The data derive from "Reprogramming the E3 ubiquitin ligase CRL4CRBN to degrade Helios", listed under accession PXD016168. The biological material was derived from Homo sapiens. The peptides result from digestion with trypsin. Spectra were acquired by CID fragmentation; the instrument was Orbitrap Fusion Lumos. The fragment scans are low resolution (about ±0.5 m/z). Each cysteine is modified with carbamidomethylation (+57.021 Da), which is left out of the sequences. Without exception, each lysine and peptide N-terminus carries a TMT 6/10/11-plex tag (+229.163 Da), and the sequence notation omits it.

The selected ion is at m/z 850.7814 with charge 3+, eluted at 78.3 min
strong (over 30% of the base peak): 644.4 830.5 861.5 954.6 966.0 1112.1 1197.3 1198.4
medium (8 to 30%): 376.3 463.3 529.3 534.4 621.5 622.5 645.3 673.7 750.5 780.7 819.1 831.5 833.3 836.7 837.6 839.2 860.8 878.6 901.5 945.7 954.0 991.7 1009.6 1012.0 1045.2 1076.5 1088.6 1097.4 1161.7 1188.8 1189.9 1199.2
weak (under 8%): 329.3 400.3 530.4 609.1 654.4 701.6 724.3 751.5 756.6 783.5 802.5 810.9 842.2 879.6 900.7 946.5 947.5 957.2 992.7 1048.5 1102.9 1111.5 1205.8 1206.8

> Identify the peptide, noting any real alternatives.
* VAEDGETREETLLQESASK [firm]

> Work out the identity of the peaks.
376.3 y1; 463.3 y2; 534.4 y3; 621.5 y4; 750.5 y5; 878.6 y6; 991.7 y7; 1205.8 y9; 954.0 y15++; 1012.0 y16++; 1076.5 y17++; 1111.5 y18++; 329.3 b1; 400.3 b2; 529.3 b3; 644.4 b4; 830.5 b6; 609.1 b9++; 673.7 b10++; 780.7 b12++; 1188.8 y9-NH3; 622.5 y4 iso1; 645.3 b4 iso1; 751.5 y5 iso1; 831.5 b6 iso1; 879.6 y6 iso1; 992.7 y7 iso1; 1189.9 y9-NH3 iso1; 1206.8 y9 iso1